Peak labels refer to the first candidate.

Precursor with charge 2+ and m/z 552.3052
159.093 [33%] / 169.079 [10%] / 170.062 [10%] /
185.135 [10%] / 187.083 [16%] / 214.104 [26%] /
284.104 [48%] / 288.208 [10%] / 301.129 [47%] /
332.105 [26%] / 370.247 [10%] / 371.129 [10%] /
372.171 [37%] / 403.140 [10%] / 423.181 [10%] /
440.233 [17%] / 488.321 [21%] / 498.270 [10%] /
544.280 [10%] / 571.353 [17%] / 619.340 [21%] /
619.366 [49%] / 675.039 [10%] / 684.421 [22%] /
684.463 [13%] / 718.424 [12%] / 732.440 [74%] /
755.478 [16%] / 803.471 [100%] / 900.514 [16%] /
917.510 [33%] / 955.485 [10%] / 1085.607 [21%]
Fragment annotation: 288.208 = y2 +LR; 488.321 = y4 +TV; 619.366 = y5 +M; 732.440 = y6 +I; 803.471 = y7 +A; 917.510 = y8 +N; 301.129 = b2 +WN; 372.171 = b3 +A; 370.247 = y3-NH3; 900.514 = y8-NH3; 284.104 = b2-NH3; 159.093 = Imm-W
Peptide: WNAIMTVLR
Certainty: 0.99
Could also be: n/a
PTMs: none
Molecular formula: C50H82N14O12S
Monoisotopic mass: 1102.5957 Da
Precursor mass error: +0.1 ppm
Backbone bonds with an ion: 6 of 8
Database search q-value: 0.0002
Source protein: Pyruvate dehydrogenase E1 component (aceE, P0AFG9)
Residues: 88-96
Taxon: Escherichia coli
Observed mass: 1102.596 Da

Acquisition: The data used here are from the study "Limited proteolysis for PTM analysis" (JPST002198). The digesting enzyme was trypsin. Source instrument: TripleTOF 5600.